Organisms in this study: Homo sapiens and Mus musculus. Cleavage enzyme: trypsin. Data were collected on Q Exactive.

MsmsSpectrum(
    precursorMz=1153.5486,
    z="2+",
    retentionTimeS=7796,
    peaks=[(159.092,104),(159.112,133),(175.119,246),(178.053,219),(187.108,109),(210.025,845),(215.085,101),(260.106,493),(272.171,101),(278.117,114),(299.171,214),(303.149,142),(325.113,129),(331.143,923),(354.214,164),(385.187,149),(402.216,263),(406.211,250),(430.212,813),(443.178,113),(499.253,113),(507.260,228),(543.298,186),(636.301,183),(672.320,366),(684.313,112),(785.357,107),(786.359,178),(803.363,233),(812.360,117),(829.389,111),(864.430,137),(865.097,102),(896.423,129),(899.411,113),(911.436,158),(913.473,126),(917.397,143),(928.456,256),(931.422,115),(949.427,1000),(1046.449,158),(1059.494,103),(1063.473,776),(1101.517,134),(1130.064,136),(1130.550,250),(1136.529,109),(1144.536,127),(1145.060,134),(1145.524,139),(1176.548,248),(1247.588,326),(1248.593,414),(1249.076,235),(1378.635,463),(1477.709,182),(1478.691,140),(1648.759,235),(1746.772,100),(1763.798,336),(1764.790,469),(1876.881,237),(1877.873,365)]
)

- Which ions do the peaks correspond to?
  y2 278.117
y3 406.211
y4 507.260
y5 636.301
y8 949.427
y9 1063.473
y10 1176.548
y11 1247.588
y12 1378.635
y13 1477.709
y15 1648.759
y16 1763.798
y17 1876.881
b3 260.106
b4 331.143
b5 430.212
b6 543.298
b9 829.389
b10 928.456
b11 1059.494
y8-H2O 931.422
y9-NH3 1046.449
y16-NH3 1746.772
b9-NH3 812.360
b10-NH3 911.436
a4 303.149
a5 402.216
precursor-H2O 2+ 1144.536
AIN internal 299.171
PSEE internal 443.178
PSEETK internal 672.320
y11 iso1 1248.593
y16 iso1 1764.790
y17 iso1 1877.873

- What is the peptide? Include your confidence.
  GAMAVIDGNVMAINPSEETKMQ
Conf.: 99%
Other contenders: none found

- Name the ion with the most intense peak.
  What appears at m/z 949.427 is y8, namely the last 8 residues (PSEETKMQ), charge 1+.

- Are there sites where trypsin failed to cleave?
  1, on the C-terminal side of K20.